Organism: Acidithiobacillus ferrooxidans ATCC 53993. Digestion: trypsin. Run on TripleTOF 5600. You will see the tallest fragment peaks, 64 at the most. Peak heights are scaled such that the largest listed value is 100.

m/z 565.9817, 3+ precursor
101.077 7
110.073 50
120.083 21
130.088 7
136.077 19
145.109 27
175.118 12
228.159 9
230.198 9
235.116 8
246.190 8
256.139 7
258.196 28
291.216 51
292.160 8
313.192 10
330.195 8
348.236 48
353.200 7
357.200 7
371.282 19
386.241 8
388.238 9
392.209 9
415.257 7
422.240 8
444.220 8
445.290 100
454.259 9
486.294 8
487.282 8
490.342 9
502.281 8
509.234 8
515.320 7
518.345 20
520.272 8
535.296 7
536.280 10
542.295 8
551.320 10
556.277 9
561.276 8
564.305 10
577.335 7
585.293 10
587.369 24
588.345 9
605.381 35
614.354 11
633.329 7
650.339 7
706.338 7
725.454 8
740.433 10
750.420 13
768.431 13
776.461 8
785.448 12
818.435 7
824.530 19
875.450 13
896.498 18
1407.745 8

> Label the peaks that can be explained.
y3 at 445.290 | y1 at 291.216 | immonium H at 110.073 | y2 at 348.236 | b4 at 605.381 | b1 at 258.196 | intact tag at 145.109 | b4-H2O at 587.369 | immonium F at 120.083 | b3 at 518.345 | immonium Y at 136.077 | b2 at 371.282 | b6 at 896.498 | b5 at 768.431 | b5-H2O at 750.420 | a1 at 230.198 | a3 at 490.342

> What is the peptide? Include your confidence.
[+144.1021]-LLFSYQFAHPGK[+144.1021]
Match confidence: almost certain, 99%

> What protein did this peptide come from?
1,4-alpha-glucan branching enzyme GlgB (glgB, A0A2W1KER2), residues 558 to 569.

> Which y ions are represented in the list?
y1, y2 and y3.

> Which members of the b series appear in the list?
b1, b2, b3, b4, b5 and b6.